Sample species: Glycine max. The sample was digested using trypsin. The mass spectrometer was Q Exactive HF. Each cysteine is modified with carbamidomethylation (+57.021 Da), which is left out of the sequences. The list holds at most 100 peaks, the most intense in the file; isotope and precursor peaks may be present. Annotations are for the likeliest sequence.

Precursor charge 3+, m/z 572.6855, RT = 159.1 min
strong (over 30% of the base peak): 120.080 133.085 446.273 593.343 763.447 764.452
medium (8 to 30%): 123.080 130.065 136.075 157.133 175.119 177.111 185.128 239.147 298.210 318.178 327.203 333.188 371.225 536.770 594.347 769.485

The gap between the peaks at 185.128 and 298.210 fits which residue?
Taking the difference yields 113.082, in agreement with leucine or isoleucine (L/I), residue mass 113.084.

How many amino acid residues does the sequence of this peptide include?
The peptide is 17 residues long.

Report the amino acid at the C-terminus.
Arginine, symbol R.

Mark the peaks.
175.12,y1
333.19,y3
446.27,y4
593.34,y5
763.45,y7
185.13,b2
298.21,b3
769.49,b8
157.13,a2
120.08,imm F
594.35,y5+i
764.45,y7+i

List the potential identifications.
  IALVSTLAALGLFLSAR (confidence 99%)

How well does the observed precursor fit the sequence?
Error in ppm: +0.1 (calculated m/z 572.6855).